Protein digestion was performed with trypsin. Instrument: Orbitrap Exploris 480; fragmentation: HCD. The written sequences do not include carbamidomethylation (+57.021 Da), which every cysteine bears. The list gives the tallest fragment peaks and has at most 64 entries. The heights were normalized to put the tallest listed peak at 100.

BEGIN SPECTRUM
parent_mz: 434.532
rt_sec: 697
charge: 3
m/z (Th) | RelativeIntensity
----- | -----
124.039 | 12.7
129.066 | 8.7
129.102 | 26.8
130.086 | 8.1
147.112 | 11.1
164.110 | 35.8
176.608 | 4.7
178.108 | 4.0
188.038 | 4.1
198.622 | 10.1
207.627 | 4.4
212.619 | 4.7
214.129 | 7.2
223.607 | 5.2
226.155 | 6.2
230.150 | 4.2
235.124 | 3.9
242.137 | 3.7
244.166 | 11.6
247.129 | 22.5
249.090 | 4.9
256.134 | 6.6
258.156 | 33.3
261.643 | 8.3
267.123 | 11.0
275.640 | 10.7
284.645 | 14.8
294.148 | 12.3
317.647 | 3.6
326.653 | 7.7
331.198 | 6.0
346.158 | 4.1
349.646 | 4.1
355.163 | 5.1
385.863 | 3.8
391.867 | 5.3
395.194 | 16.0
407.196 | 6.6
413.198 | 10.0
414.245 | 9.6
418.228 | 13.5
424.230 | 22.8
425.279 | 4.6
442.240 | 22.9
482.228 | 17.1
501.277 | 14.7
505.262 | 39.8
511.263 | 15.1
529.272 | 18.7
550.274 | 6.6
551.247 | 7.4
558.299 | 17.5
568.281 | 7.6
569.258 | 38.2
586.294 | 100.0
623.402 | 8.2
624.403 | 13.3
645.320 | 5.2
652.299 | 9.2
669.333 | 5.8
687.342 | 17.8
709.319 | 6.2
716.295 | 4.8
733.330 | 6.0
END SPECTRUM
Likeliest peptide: RTPSSGM[Oxidation]SSTM[Oxidation]K
Confidence in the match: 99%
Mods: oxidation on M7 and oxidation on M11
Molecular formula: C49H88N16O21S2
Monoisotopic mass: 1300.5751 Da
Explained intensity: 67%
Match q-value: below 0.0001
Peaks accounted for: 586.294: b6, 505.262: y5-CH4SO, 569.258: y5, 258.156: b2, 129.102: y1-H2O, 442.240: b4, 424.230: b4-H2O, 529.272: b5, 558.299: a6, 482.228: y4, 395.194: y3, 511.263: b5-H2O, 284.645: b6-H2O^2, 501.277: a5, 418.228: y4-CH4SO, 294.148: y2, 147.112: y1, 413.198: parent-CH4SO^3, 414.245: a4, 652.299: y6-CH4SO, 130.086: y1-NH3, 568.281: b6-H2O, 551.247: y5-H2O, 256.134: b5-H2O^2, 709.319: y7-CH4SO, 733.330: b7, 331.198: y3-CH4SO, 669.333: b7-CH4SO, 249.090: int(TM[Oxidation]), 716.295: y6, 212.619: b4-H2O^2, 230.150: y2-CH4SO, 349.646: y6-H2O^2, 178.108: b3^2